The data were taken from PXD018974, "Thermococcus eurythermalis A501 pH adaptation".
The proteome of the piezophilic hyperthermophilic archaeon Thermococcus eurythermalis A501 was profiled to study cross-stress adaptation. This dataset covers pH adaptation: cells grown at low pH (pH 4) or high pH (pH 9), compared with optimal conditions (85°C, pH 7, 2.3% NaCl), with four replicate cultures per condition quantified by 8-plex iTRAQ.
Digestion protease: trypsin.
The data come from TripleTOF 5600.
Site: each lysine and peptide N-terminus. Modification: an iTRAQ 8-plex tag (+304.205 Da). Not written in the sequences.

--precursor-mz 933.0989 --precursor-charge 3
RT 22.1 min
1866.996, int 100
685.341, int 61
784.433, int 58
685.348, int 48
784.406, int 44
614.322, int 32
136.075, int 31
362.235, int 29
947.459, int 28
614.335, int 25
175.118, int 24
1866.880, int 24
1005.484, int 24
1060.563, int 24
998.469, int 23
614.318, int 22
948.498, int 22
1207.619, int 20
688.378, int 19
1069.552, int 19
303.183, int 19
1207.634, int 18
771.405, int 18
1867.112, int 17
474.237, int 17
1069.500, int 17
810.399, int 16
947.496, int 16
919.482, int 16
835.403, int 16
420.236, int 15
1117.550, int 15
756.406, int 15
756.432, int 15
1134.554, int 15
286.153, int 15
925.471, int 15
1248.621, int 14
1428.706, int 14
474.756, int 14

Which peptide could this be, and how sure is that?
GHDAVYIM[Oxidation]YDNEAYM[Oxidation]NTGIQR (firm)

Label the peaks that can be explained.
| m/z | ion |
|---|---|
| 175.12 | y1 |
| 303.18 | y2 |
| 688.38 | y6 |
| 835.40 | y7 |
| 998.47 | y8 |
| 1069.50 | y9 |
| 362.24 | b1 |
| 614.32 | b3 |
| 685.35 | b4 |
| 784.43 | b5 |
| 947.50 | b6 |
| 474.24 | b6^2 |
| 1060.56 | b7 |
| 1207.62 | b8 |
| 286.15 | y2-NH3 |
| 771.41 | y7-CH4SO |
| 1134.55 | y10-CH4SO |
| 756.43 | a5 |
| 919.48 | a6 |
| 136.08 | immonium Y |